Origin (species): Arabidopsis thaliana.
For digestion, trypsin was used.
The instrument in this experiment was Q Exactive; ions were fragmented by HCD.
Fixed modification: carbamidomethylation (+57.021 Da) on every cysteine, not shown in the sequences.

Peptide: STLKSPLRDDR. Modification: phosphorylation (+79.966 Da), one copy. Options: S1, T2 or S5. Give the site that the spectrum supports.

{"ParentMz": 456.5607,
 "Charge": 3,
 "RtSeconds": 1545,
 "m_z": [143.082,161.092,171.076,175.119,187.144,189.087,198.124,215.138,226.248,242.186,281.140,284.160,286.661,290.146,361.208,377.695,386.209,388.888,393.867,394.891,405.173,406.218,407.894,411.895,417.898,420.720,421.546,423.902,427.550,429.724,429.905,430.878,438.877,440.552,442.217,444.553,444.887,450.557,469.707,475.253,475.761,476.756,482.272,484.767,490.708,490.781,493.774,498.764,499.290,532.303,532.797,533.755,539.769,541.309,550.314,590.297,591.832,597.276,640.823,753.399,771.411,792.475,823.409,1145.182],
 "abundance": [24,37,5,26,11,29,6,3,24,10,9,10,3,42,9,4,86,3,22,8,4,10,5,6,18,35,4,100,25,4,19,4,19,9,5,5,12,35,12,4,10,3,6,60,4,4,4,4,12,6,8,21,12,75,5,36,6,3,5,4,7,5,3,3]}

STLKS[Phospho]PLRDDR, modified at S5. b2 at 189.087, y8^2+ at 533.755 and y9^2+ at 590.297 can be matched with the modification on S5, but not with it on T2. With the modification on S5 there is a fit to b2 at 189.087, y8^2+ at 533.755 and y9^2+ at 590.297; with it on S1 there is not.

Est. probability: 0.99
Ion assignments: {"423.90": "prec-98^3+", "386.21": "y6^2+", "541.31": "y9-98^2+", "484.77": "y8-98^2+", "290.15": "y2", "161.09": "a2", "590.30": "y9^2+", "420.72": "y7-98^2+", "450.56": "prec-18^3+", "189.09": "b2", "175.12": "y1", "427.55": "y10^3+", "393.87": "y9^3+", "533.76": "y8^2+", "499.29": "b5-98", "539.77": "b9^2+", "469.71": "y7^2+", "187.14": "TL-28 internal", "242.19": "LK internal", "284.16": "b3-18", "281.14": "y4^2+", "771.41": "y6", "482.27": "PLRD internal", "591.83": "y10-98^2+", "171.08": "b2-18", "640.82": "y10^2+", "490.78": "b9-98^2+", "405.17": "y3", "377.70": "y6-17^2+", "753.40": "y6-18", "215.14": "TL internal"}